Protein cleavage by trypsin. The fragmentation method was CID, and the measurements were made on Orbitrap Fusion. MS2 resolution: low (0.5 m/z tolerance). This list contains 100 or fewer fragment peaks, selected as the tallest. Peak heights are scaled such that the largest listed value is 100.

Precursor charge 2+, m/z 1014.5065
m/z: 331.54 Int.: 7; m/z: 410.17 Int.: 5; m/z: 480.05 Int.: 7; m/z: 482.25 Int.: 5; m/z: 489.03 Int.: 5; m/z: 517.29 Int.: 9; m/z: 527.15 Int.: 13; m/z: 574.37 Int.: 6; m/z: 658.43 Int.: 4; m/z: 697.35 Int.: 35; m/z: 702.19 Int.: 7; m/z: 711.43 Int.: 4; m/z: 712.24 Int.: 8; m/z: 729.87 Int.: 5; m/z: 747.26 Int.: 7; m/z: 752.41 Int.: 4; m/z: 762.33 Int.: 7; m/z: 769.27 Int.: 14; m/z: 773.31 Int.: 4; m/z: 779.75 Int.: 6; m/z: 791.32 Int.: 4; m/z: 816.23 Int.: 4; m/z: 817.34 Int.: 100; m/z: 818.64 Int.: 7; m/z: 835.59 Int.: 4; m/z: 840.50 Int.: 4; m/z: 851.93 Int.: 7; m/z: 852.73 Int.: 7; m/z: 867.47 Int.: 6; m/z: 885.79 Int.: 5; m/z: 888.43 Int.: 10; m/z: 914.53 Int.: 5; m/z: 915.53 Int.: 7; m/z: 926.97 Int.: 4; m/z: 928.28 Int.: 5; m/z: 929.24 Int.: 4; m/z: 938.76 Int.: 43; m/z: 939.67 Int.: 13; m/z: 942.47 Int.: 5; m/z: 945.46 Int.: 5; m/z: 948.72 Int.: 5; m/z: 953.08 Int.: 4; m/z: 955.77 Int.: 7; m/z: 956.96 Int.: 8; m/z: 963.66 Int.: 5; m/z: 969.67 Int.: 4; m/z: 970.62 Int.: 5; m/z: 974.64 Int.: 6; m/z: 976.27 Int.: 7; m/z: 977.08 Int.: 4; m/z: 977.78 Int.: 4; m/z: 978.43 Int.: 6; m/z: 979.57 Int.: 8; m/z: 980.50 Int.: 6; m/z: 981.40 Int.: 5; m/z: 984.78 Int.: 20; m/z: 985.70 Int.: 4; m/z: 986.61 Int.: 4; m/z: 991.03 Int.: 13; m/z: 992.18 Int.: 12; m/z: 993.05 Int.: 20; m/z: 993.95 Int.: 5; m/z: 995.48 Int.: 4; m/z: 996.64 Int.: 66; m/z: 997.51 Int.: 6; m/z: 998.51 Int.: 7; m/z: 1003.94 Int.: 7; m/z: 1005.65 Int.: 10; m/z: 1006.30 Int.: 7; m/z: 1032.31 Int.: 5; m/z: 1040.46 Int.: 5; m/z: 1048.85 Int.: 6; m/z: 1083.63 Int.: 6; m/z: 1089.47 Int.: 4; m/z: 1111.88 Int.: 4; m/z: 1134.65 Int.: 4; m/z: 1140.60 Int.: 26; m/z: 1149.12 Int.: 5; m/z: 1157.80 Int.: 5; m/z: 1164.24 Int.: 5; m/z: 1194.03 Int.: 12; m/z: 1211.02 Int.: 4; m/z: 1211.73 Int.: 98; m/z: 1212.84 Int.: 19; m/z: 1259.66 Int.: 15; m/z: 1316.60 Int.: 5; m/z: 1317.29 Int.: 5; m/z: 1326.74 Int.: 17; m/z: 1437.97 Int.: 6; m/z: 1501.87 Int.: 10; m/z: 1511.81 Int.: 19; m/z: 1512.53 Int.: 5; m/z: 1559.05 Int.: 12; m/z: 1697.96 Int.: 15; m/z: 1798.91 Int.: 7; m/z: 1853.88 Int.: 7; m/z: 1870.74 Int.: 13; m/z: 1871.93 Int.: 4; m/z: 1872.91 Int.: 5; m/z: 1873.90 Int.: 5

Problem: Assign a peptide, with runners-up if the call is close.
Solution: [TMT6plex]-TWGQDAGSGK[Acetyl]GGQGPPTR (confident)

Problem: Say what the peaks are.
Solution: b2 (517.29), y5 (527.15), b3 (574.37), y8-NH3 (752.41), y8 (769.27), b5 (817.34), b6 (888.43), b7 (945.46), y10-NH3 (979.57), y10-NH3 iso1 (980.50), y10 (996.64), y10 iso1 (997.51), prec-H2O++ (1005.65), y11 (1083.63), b9 (1089.47), y12 (1140.60), y13 (1211.73), y13 iso1 (1212.84), b10 (1259.66), b11 (1316.60), y14 (1326.74), b13 (1501.87), y16 (1511.81), b14 (1559.05), y17 (1697.96), b17 (1853.88)

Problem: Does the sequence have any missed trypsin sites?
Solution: Missed cleavages: none.

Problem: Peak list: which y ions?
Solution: y5, y8, y10, y11, y12, y13, y14, y16 and y17.

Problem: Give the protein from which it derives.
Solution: E3 ubiquitin-protein ligase Jade-2 (JADE2, Q9NQC1), residues 628 to 645.

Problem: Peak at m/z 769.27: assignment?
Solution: m/z 769.27, ion y8, the last 8 residues (GGQGPPTR), charge 1+.